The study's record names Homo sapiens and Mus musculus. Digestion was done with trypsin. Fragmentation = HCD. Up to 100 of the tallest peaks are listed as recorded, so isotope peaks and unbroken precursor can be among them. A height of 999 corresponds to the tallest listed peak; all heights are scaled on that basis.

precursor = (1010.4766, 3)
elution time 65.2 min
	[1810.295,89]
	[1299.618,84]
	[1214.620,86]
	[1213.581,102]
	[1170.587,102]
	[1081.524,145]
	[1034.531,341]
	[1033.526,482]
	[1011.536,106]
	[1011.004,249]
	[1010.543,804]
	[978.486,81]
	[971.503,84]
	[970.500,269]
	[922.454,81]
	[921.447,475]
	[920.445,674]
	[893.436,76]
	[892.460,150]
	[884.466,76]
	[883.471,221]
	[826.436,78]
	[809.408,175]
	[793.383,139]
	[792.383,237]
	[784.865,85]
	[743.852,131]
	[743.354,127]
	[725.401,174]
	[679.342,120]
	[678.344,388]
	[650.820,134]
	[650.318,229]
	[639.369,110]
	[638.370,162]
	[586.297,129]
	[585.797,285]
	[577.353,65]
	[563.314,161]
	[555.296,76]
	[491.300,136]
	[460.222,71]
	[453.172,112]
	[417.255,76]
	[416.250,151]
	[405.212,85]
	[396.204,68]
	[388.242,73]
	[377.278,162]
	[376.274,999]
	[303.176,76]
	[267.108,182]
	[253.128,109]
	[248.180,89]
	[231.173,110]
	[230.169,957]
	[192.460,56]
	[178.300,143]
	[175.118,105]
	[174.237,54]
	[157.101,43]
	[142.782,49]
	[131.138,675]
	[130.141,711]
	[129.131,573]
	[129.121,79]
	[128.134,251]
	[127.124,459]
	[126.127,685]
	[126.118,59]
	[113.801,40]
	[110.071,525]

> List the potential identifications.
(tmt)-WFDNQIHEADTTEDQSGTSFDK(tmt)
Probability correct: 99%

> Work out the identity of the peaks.
376.274 y1, 230.169 intact tag, 130.141 tag reporter, 126.127 tag reporter, 131.138 tag reporter, 920.445 b5, 129.131 tag reporter, 110.071 imm. H, 1033.526 b6, 921.447 b5 M+1, 127.124 tag reporter, 678.344 b3, 1034.531 b6 M+1, 585.797 b7²⁺, 970.500 y7, 128.134 tag reporter, 792.383 b4, 650.318 b8²⁺, 883.471 y6, 267.108 int HE, 725.401 y4, 377.278 y1 M+1, 638.370 y3, 563.314 b2, 416.250 b1, 1081.524 y8-NH3, 793.383 b4 M+1, 491.300 y2, 650.820 b8²⁺ M+1, 743.852 b10²⁺ M+1, 586.297 b7²⁺ M+1, 743.354 b10²⁺, 679.342 b3 M+1, 453.172 int HEAD, 639.369 y3 M+1, 231.173 intact tag M+1, 1170.587 b7, 1213.581 y9, 405.212 y5-NH3²⁺, 784.865 b11-H2O²⁺, 1299.618 b8, 971.503 y7 M+1, 922.454 b5 M+2, 884.466 y6 M+1, 417.255 b1 M+1, 126.118 tag reporter

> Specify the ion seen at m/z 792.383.
The annotation at m/z 792.383 is b4, which stands for the first 4 residues (WFDN), charge 1+.